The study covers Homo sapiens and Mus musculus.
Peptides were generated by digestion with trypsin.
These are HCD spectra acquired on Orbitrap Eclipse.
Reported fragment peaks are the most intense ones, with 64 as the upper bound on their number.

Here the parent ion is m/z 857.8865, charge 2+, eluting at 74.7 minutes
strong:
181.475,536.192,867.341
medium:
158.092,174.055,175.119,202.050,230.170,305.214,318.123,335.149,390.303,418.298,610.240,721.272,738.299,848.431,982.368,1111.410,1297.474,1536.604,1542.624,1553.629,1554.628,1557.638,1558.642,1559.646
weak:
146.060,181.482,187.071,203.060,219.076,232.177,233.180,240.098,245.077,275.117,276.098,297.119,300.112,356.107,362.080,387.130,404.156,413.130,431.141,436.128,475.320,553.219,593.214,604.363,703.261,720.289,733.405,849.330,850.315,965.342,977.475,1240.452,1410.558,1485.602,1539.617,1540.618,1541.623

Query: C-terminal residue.
Arginine (R)

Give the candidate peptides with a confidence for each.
{"[+304.2071]-LGEEDEQGW[+31.9898]C[+57.0215]R": 0.90}

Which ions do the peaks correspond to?
158.092: y1-NH3
175.119: y1
187.071: int GE
245.077: int ED
276.098: int GW[+31.9898]
305.214: cleaved tag
318.123: y2-NH3
335.149: y2
390.303: a1
404.156: int QGW[+31.9898]
418.298: b1
431.141: int GEED
436.128: int GW[+31.9898]C[+57.0215]
475.320: b2
536.192: y3-NH3
553.219: y3
593.214: y4-NH3
604.363: b3
610.240: y4
721.272: y5-NH3
733.405: b4
738.299: y5
848.431: b5
849.330: y6-H2O
850.315: y6-NH3
867.341: y6
965.342: y7-NH3
977.475: b6
982.368: y7
1111.410: y8
1240.452: y9
1297.474: y10